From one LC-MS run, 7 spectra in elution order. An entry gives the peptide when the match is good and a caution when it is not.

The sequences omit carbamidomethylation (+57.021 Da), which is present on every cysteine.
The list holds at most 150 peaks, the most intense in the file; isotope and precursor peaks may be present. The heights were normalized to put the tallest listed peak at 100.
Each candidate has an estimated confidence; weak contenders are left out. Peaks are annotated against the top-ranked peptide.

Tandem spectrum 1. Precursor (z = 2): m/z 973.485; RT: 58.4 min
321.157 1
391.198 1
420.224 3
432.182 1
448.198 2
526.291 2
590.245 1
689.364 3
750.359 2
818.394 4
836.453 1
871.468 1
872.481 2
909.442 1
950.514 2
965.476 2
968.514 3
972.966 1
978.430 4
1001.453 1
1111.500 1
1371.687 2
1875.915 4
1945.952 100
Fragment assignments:
  689.364 b7
  818.394 b8
  871.468 y7
  909.442 y15++
  950.514 y8-H2O
  968.514 y8
  978.430 b9
  1111.500 y9-NH3
Hits:
#1 AGGYVQLECPPHVVEYK, probability 0.90
Modified residues: only the fixed ones
Formula: C88H132N22O26S
Matched intensity: 13%
Bond coverage: 5 of 16
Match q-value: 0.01
Neutral mass: 1944.955 Da

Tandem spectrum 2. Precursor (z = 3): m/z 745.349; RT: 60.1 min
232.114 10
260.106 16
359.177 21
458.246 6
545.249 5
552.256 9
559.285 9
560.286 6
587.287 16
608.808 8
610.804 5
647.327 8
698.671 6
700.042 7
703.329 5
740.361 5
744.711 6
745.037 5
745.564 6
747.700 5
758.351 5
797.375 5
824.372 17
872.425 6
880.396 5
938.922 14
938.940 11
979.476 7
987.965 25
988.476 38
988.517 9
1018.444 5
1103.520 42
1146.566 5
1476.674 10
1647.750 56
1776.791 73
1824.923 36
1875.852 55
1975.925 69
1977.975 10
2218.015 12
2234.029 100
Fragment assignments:
  232.114 a2
  260.106 b2
  359.177 b3
  458.246 b4
  552.256 y9++
  587.287 b5
  608.808 y10++
  647.327 y5
  758.351 b8
  824.372 y15++
  880.396 y16-NH3++
  987.965 y18++
  1018.444 b10
  1103.520 y9
  1476.674 y12
  1647.750 y15
  1776.791 y16
  1875.852 y17
  2234.029 parent
Hits:
#1 CVVVEGGGEMLPTEESHFTR, probability 0.90
Modified residues: only the fixed ones
Formula: C94H148N26O33S2
Matched intensity: 63%
Bond coverage: 8 of 19
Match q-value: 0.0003
Neutral mass: 2233.025 Da

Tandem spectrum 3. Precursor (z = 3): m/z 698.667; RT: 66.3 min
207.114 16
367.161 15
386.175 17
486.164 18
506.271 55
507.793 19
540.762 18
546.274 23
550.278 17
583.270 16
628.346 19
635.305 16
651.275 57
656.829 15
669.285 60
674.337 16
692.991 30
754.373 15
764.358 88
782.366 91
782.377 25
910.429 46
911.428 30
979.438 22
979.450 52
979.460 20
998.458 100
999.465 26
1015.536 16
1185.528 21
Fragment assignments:
  506.271 y4
  583.270 b11-H2O++
  651.275 b6-H2O
  669.285 b6
  692.991 parent-NH3+++
  754.373 a7
  764.358 y6
  782.366 b7
  910.429 b8
  911.428 b8 iso1
  979.450 b9-H2O
  998.458 y8
  999.465 y8 iso1
Hits:
#1 HEDSLSIQSVSFEEPYAR, probability 0.90
Modified residues: none
Formula: C91H136N24O33
Matched intensity: 68%
Bond coverage: 6 of 17
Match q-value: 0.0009
Neutral mass: 2092.979 Da

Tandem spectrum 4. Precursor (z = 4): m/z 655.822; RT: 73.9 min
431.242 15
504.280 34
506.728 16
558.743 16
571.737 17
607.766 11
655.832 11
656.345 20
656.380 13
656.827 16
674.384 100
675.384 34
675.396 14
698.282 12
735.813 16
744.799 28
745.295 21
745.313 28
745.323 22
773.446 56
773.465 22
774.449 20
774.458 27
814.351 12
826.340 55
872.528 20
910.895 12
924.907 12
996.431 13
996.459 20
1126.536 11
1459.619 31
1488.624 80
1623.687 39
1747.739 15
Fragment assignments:
  504.280 y4
  571.737 b10++
  674.384 y6
  675.384 y6 iso1
  735.813 b14-H2O++
  744.799 b14++
  745.295 b14++ iso1
  745.323 b7
  773.446 y7
  774.449 y7 iso1
  826.340 b15++
  872.528 y8
  1488.624 b14
Hits:
#1 DLDKDSAEHMASMGYPVVGIDTLR, probability 0.90
Modified residues: none
Formula: C111H178N30O39S2
Matched intensity: 56%
Bond coverage: 8 of 23
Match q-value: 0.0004
Neutral mass: 2619.259 Da

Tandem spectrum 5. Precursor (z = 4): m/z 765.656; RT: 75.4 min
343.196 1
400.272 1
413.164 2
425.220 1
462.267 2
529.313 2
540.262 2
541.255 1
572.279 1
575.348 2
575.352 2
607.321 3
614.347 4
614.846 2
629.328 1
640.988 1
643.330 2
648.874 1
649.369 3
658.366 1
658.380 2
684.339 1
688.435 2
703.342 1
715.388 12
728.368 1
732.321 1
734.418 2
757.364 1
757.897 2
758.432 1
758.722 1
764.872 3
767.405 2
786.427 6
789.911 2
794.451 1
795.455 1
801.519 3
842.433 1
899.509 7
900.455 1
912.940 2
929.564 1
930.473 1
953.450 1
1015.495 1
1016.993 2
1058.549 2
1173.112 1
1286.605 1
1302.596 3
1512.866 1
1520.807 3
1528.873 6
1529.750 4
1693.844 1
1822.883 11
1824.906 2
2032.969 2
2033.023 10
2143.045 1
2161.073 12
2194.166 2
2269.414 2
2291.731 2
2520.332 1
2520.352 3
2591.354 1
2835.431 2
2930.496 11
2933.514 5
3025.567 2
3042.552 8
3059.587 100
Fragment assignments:
  343.196 y8+++
  400.272 y3
  413.164 PDEA internal
  529.313 y4
  541.255 b5
  703.342 b13-NH3++
  715.388 y5
  758.722 b20+++
  786.427 y6
  789.911 b14++
  899.509 y7
  953.450 b9
  1173.112 b21++
  1693.844 b15
  1822.883 b16
  2033.023 b18
  2143.045 b19-H2O
  2161.073 b19
  2194.166 y18
  3059.587 parent
Hits:
#1 KPDEAPVESLDQLRDEPLQLAWEKPR, probability 0.90
Modified residues: none
Formula: C135H215N37O44
Matched intensity: 58%
Bond coverage: 12 of 25
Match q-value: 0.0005
Neutral mass: 3058.595 Da
Looks chimeric with: TLQEQQLLLSSLR, 2+, precursor 764.94. Ions: y4 462.267, y5 575.352, y6 688.435, y7 801.519

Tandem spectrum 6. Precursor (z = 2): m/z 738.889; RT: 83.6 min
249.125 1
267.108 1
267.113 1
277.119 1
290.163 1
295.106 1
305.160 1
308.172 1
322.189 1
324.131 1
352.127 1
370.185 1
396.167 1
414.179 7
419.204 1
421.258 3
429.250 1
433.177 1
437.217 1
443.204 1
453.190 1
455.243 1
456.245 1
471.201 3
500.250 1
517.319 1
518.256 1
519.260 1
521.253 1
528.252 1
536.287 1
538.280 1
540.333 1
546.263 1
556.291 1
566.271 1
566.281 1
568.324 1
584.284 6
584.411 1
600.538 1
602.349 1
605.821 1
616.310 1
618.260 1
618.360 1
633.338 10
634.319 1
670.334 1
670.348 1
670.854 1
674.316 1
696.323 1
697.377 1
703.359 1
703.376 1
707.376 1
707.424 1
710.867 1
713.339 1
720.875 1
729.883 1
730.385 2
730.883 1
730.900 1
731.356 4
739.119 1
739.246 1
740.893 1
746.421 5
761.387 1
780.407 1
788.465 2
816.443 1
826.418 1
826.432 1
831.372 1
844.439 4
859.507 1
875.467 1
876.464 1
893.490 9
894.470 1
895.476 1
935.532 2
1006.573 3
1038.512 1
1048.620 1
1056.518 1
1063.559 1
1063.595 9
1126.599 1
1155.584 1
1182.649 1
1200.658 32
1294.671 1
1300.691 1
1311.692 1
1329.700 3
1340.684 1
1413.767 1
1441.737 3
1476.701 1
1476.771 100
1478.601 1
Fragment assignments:
  249.125 a2
  267.108 EH internal
  277.119 b2
  305.160 y2-NH3
  308.172 HGL internal
  322.189 y2
  324.131 EHG internal
  396.167 b3-H2O
  414.179 b3
  421.258 y3
  437.217 EHGL internal
  443.204 a4
  453.190 b4-H2O
  455.243 HGLF internal
  456.245 HGLF internal iso1
  471.201 b4
  536.287 y4
  556.291 a5
  566.271 b5-H2O
  584.284 b5
  616.310 y5-NH3
  633.338 y5
  703.359 a6
  713.339 b6-H2O
  729.883 parent-H2O++
  730.385 parent-H2O++ iso1
  730.883 parent-H2O++ iso2
  731.356 b6
  746.421 y6
  816.443 a7
  826.432 b7-H2O
  844.439 b7
  893.490 y7
  1006.573 y8
  1038.512 b9-H2O
  1056.518 b9
  1063.595 y9
  1155.584 b10
  1182.649 y10-H2O
  1200.658 y10
  1311.692 y11-H2O
  1329.700 y11
  1476.771 parent
Hits:
#1 FEHGLFIPDVFR, probability 0.99
Modified residues: none
Formula: C72H101N17O17
Matched intensity: 91%
Bond coverage: 10 of 11
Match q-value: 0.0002
Source protein: Baseplate (A0A6M4B767)
Neutral mass: 1475.763 Da

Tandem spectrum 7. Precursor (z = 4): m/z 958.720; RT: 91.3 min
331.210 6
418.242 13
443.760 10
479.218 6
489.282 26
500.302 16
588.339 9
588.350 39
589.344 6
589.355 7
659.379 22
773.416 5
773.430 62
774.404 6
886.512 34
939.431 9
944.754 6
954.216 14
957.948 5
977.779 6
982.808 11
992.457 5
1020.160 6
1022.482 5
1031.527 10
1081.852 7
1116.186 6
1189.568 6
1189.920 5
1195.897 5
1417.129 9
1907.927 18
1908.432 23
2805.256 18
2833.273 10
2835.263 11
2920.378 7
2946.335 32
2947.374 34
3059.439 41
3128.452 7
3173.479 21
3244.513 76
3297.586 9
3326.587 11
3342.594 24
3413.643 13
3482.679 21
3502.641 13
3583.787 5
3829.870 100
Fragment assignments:
  418.242 KAFA internal
  443.760 y8++
  500.302 y9++
  773.416 y7
  886.512 y8
  954.216 parent-H2O++++
  982.808 b27+++
  1031.527 y19++
  1417.129 b26++
  2833.273 b26
  2946.335 b27
  3059.439 b28
Hits:
#1 EGSCDKAFAPMSTFKLPLAIM(ox)GYDADILLDATTPR, probability 0.55
#2 EGSCDKAFAPM(ox)STFKLPLAIMGYDADILLDATTPR, probability 0.05
Neutral mass: 3830.851 Da

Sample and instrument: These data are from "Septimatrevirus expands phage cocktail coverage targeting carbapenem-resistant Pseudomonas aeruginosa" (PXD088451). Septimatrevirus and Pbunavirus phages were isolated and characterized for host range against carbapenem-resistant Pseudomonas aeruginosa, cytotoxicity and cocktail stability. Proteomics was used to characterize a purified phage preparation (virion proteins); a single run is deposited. Proteins extracted in SDT buffer at 95°C, FASP digestion with trypsin, peptides extracted with formic acid/acetonitrile into PEG-preloaded vials; nanoLC (RSLC, 2-column, 108 min) DDA on timsTOF HT. The protease used was trypsin. Acquisition was done on timsTOF HT.